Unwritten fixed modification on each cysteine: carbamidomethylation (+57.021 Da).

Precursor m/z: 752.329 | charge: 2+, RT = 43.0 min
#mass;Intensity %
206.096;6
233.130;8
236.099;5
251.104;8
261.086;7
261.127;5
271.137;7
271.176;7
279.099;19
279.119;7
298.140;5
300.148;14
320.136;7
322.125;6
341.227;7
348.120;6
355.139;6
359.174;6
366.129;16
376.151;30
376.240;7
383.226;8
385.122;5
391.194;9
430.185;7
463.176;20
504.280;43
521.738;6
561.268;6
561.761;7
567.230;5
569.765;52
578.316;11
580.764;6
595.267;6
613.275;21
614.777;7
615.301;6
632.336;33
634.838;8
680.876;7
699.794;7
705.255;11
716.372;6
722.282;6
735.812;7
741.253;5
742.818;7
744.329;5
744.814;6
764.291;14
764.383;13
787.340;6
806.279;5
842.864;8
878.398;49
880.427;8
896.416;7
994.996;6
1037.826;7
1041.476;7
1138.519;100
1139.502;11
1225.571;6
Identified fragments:
y4: 504.280
y5 +Q: 632.336
y7 +DM: 878.398
y8 +Y: 1041.476
y9 +P: 1138.519
y9(2+): 569.765
y10 +S: 1225.571
y10(2+): 613.275
b2 +(fo)-SY: 279.099
b3 +S: 366.129
b4 +P: 463.176
y2-NH3: 271.176
y5-NH3: 615.301
b2-H2O: 261.086
b3-H2O: 348.120
a2: 251.104
int PYD: 376.151
int PYDMQE: 764.291
Possible identities:
1. (fo)-SYSPYDMQESIR, probability 80%
2. S(fo)YSPYDMQESIR, probability 10%
3. anything else, probability 10%
Neutral mass: 1502.643 Da

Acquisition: Proteolysis was carried out with trypsin. These spectra were measured on timsTOF Pro.